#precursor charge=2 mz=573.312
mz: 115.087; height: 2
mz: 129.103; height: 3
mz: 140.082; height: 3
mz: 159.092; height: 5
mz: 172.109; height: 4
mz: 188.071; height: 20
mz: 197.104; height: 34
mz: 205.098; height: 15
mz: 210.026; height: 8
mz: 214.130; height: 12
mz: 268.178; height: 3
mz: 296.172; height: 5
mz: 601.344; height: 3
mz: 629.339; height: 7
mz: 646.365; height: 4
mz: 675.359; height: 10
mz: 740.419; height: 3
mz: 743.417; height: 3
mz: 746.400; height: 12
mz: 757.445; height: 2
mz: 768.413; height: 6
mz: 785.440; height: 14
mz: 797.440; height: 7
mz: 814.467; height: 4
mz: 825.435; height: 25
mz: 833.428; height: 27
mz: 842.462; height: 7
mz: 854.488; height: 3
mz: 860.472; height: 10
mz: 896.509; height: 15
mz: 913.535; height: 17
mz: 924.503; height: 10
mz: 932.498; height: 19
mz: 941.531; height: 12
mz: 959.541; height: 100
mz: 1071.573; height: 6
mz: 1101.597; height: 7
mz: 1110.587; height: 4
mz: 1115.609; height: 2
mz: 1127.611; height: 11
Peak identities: 159.092 is imm(W) | 197.104 is b2-NH3 | 205.098 is y1 | 214.130 is b2 | 296.172 is b3-NH3 | 601.344 is a7 | 629.339 is b7 | 675.359 is y6 | 746.400 is y7 | 757.445 is a8 | 768.413 is b8-NH3 | 785.440 is b8 | 814.467 is a9 | 825.435 is b9-NH3 | 833.428 is y8 | 842.462 is b9 | 913.535 is a10 | 924.503 is b10-NH3 | 932.498 is y9 | 941.531 is b10 | 1071.573 is y10-NH3
Possible sequences:
- GRVSATGRGVW (confidence 99%)
Mods: none
Chemical formula: C49H80N18O14
Theoretical neutral mass: 1144.6101 Da
Share of listed intensity explained: 54%
Cleavages seen: 8 of 10
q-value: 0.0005
Organism: Caenorhabditis elegans
Neutral mass: 1144.609 Da
Termini: one end was not made by the enzyme

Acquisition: Sample from Caenorhabditis elegans. The sample: strain: syp-4::ha(ie29); gfp::cosa-1(meIs8); genotype: HA-tagged SYP-4, GFP-tagged COSA-1; material: meiotic nuclei from germline; time: young adult (48 hours after L1); medium: peptone-enriched nematode growth medium with E. coli OP50; treatment: bait: anti-HA antibody (SYP-4::HA); extract: anti-HA immunoprecipitation, in-gel digestion. The proteins had been digested by chymotrypsin.